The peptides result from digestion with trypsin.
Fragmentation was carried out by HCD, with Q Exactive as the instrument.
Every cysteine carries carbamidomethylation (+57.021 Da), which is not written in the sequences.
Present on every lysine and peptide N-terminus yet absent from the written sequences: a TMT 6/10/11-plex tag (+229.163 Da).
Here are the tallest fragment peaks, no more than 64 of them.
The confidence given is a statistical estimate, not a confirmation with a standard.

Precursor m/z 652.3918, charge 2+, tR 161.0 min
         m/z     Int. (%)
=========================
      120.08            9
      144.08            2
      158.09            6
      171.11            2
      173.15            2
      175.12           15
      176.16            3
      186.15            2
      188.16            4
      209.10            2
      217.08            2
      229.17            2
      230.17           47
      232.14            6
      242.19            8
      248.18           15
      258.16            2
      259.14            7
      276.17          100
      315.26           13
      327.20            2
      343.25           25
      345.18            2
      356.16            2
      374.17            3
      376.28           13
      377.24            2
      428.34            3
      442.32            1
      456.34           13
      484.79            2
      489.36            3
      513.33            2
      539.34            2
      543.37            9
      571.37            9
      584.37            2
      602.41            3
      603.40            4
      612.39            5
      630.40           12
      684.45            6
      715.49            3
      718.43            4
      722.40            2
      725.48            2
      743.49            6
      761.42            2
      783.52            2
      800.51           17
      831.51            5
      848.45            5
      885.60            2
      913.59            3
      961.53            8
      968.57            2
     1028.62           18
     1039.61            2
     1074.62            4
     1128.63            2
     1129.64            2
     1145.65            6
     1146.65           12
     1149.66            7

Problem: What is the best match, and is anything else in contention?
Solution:
#1 LLSSLGIDTR	0.99

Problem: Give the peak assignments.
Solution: 158.09 is y1-NH3, 171.11 is int. LG, 175.12 is y1, 217.08 is int. DT, 230.17 is tag ion, 258.16 is y2-H2O, 259.14 is y2-NH3, 276.17 is y2, 315.26 is a1, 343.25 is b1, 345.18 is int. SSLG, 374.17 is y3-NH3, 428.34 is a2, 456.34 is b2, 543.37 is b3, 602.41 is a4, 612.39 is b4-H2O, 630.40 is b4, 715.49 is a5, 725.48 is b5-H2O, 743.49 is b5, 761.42 is y7, 800.51 is b6, 848.45 is y8, 885.60 is a7, 913.59 is b7, 961.53 is y9, 1028.62 is b8

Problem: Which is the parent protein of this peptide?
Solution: Aftiphilin (AFTPH, Q6ULP2), residues 727 to 736.

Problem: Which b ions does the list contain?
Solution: b1, b2, b3, b4, b5, b6, b7 and b8.

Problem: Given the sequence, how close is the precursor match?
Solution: Calc. m/z 652.3928, error -1.5 ppm.